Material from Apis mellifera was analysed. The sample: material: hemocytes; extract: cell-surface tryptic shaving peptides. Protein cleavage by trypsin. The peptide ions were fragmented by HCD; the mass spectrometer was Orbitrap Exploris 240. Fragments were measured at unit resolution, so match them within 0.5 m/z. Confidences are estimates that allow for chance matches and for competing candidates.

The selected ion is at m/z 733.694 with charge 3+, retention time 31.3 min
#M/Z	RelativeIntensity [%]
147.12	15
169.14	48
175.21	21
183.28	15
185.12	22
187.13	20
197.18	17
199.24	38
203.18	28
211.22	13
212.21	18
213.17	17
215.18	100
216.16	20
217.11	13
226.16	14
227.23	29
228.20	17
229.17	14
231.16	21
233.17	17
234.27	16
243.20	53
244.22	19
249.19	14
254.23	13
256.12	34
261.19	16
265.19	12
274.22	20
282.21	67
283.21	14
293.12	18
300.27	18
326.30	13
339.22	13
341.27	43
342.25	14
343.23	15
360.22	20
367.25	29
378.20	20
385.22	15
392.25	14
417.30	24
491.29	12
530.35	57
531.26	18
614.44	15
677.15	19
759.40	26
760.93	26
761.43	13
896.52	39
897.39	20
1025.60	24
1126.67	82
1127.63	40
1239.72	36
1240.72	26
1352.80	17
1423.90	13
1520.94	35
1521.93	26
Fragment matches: 175.21 [y1], 360.22 [y3], 417.30 [y4], 530.35 [y5], 759.40 [y7], 896.52 [y8], 1025.60 [y9], 1126.67 [y10], 1239.72 [y11], 1352.80 [y12], 677.15 [y12++], 1423.90 [y13], 1520.94 [y14], 760.93 [y14++], 243.20 [b2], 300.27 [b3], 343.23 [y3-NH3], 282.21 [b3-H2O], 215.18 [a2], 531.26 [y5 isotope], 897.39 [y8 isotope], 1127.63 [y10 isotope], 1240.72 [y11 isotope], 1521.93 [y14 isotope]
What it could be: {"IEGSEYPALITEHNDLGGQR": "secure"}
Share of listed intensity explained: 52% | Bonds covered: 14 of 19 | Source protein: F-actin-capping protein subunit alpha (552486, A0A7M7GPN5) | Location: 67-86 | Precursor neutral mass: 2198.060 Da